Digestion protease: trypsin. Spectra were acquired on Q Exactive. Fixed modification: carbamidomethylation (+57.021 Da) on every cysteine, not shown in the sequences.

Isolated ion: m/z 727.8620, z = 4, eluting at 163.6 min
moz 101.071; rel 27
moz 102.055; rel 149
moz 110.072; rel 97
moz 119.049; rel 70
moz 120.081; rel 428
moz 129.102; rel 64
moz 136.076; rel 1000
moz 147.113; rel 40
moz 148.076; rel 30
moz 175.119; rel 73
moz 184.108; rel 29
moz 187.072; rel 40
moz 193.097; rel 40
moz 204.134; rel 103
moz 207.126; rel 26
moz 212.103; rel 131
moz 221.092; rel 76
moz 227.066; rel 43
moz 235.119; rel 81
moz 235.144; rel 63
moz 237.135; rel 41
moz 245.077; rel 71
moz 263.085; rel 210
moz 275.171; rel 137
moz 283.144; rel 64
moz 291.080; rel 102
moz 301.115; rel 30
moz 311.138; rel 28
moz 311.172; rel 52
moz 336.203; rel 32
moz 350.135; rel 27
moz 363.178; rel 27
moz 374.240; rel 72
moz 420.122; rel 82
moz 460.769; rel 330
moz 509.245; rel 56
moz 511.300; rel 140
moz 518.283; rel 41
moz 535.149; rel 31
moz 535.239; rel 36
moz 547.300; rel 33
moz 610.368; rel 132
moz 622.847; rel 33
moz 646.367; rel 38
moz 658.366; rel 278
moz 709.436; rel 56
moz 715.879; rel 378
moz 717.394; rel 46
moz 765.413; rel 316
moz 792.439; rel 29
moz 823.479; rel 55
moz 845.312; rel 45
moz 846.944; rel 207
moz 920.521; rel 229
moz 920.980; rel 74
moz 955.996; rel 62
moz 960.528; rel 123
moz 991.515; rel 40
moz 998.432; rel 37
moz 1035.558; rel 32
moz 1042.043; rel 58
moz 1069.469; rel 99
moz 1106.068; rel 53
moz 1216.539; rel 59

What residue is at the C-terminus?
Arginine (R).

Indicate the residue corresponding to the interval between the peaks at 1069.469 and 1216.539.
The peaks are 147.070 apart, matching phenylalanine (F) with residue mass 147.068.

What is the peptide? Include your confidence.
YGENPHQTAAFYVDAQRPAGLLGNYR (confident, 99%)

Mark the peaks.
ion	m/z
y1	175.119
y4	509.245
y7	792.439
y9	960.528
y11++	622.847
y12++	658.366
y13++	715.879
y14++	765.413
y15++	846.944
y17++	955.996
y18++	991.515
y19++	1042.043
y20++	1106.068
b2	221.092
b3	350.135
b9	998.432
b10	1069.469
b10++	535.239
b11	1216.539
a2	193.097
NP-CO internal	184.108
GE internal	187.072
PH-CO internal	207.126
NP internal	212.103
PH internal	235.119
FY-CO internal	283.144
GEN internal	301.115
FY internal	311.138
PHQ internal	363.178
Imm-Q	101.071
Imm-E	102.055
Imm-H	110.072
Imm-F	120.081
Imm-Y	136.076

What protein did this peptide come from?
Bifunctional purine biosynthesis protein PurH (purH, A0ABR4RB19), residues 230 to 255.

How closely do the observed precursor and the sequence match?
We calculate m/z 727.8586, so the error is +4.7 ppm.